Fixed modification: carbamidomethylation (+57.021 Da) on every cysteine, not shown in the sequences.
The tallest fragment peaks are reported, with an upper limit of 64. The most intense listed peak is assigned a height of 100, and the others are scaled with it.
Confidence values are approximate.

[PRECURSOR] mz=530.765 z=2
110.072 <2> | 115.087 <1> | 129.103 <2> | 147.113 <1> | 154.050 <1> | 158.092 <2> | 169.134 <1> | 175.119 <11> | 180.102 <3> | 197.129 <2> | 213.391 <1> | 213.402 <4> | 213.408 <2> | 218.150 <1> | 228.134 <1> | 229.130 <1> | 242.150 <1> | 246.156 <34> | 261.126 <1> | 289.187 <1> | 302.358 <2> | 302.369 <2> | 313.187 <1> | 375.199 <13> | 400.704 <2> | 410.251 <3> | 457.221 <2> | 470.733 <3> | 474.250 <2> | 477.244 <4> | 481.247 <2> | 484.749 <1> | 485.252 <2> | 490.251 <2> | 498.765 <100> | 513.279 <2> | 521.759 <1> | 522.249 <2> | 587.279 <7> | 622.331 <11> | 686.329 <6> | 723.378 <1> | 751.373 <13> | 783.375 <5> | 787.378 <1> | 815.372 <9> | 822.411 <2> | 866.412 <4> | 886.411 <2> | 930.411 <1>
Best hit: IM[+15.9949]GRPDEAR
Estimated confidence: 99%
Mods: oxidation on M2 | Molecular formula: C42H73N15O15S | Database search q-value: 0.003 | Neutral mass: 1059.515 Da | Order taken from the database: I1-M2, G3-R4, P5-D6
Assignments:
498.765,parent-CH4SO++
246.156,y2+
751.373,b7-CH4SO+
375.199,y3+
175.119,y1+
622.331,b6-CH4SO+
815.372,b7+
587.279,y5+
686.329,b6+
783.375,y7-NH3+
410.251,b4-CH4SO+
822.411,b8-CH4SO+
400.704,y7++
158.092,y1-NH3+
886.411,b8+
522.249,parent-NH3++
474.250,b4+
457.221,b4-NH3+
197.129,b2-CH4SO+
261.126,b2+
521.759,parent-H2O++
930.411,y8-NH3+
229.130,y2-NH3+
787.378,a7+

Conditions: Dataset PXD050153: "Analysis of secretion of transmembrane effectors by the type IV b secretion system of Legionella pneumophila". The sample derives from Legionella pneumophila. Protease used: trypsin. Setup: Q Exactive, HCD.